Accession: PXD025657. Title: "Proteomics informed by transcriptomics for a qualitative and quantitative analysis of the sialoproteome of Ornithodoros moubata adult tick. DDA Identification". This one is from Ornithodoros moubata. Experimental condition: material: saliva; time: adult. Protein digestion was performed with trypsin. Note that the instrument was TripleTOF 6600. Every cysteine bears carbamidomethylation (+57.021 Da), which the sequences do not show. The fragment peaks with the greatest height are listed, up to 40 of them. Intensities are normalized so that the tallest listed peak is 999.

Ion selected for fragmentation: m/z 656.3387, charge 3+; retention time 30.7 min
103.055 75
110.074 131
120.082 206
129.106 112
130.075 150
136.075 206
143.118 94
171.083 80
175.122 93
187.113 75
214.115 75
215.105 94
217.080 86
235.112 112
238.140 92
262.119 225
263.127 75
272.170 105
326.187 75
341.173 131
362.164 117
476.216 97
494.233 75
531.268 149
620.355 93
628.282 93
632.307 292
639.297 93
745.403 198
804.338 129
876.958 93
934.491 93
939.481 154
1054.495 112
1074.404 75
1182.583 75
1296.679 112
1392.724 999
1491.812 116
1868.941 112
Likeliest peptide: VDFNVPLKDGHITNNQR (99%)
Modifications: none
Formula: C85H135N27O27
Monoisotopic mass: 1966.0021 Da
Error: -4.0 ppm
Share of listed intensity explained: 58%
Residues the ladder does not order: P6-L7, G10-H11, N14-Q16
Assigned peaks: 110.074 [imm(H)], 120.082 [imm(F)], 175.122 [y1], 215.105 [b2], 262.119 [FN internal], 362.164 [b3], 476.216 [b4], 531.268 [y4], 632.307 [y5], 745.403 [y6], 876.958 [y15^2], 934.491 [y16^2], 939.481 [y8], 1054.495 [y9], 1182.583 [y10], 1392.724 [y12], 1491.812 [y13]